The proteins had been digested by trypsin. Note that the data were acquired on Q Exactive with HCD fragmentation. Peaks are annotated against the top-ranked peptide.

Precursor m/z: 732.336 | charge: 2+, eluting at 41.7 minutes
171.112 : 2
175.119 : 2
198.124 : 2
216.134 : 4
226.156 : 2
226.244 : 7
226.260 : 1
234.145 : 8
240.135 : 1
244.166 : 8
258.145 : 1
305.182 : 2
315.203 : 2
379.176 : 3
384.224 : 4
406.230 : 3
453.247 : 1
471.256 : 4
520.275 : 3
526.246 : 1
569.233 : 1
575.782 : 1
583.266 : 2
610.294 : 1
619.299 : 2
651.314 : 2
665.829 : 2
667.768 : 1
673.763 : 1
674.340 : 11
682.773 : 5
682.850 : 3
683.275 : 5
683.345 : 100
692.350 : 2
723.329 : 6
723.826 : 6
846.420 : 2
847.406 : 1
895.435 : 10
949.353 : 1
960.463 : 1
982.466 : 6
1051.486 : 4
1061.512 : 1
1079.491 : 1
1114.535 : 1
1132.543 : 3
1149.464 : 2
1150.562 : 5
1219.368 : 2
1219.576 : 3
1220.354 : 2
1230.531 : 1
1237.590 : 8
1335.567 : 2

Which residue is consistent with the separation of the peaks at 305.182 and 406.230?
Here the gap is 101.048, a match for threonine (T) with its residue mass of 101.048.

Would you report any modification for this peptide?
Yes, report phosphorylation on S4.

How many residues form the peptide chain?
A total of 13 residues.

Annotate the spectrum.
y2 +SK = 234.15, y3 +A = 305.18, y4 +T = 406.23, y5 +N = 520.28, y6 +M = 651.31, y8 +PF = 895.44, y9 +S = 982.47, y10 +S[+79.9663] = 1149.46, y12 +SV = 1335.57, b2 +KS = 216.13, b3 +V = 315.20, b5 +S[+79.9663]S = 569.23, b11 = 1230.53, y10-H3PO4 = 1051.49, y10-H3PO4^2 = 526.25, y11-H3PO4 = 1150.56, y11-H3PO4^2 = 575.78, y12-H3PO4 = 1237.59, y12-H3PO4^2 = 619.30, b2-H2O = 198.12, b4-H3PO4 = 384.22, b5-H3PO4 = 471.26, b8-H3PO4 = 846.42, b9-H3PO4 = 960.46, b10-H3PO4 = 1061.51, b11-H3PO4 = 1132.54, b12-H3PO4 = 1219.58, b12-H3PO4^2 = 610.29, parent-H3PO4^2 = 683.35, parent-H2O^2 = 723.33, parent-NH3^2 = 723.83

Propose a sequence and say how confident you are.
KSVS[+79.9663]SPFMNTASK
Est. probability: 95%
Not ruled out: none

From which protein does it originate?
Nitrate reductase [NADH] 1 (NIA1, P11832), residues 534 to 546 (not unique: other genes encoding it, 2).

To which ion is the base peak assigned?
Peak at m/z 683.345, assigned parent-H3PO4^2: the whole peptide after loss of phosphoric acid.

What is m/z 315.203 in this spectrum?
At m/z 315.203: b3, corresponding to the first 3 residues (KSV), charge 1+.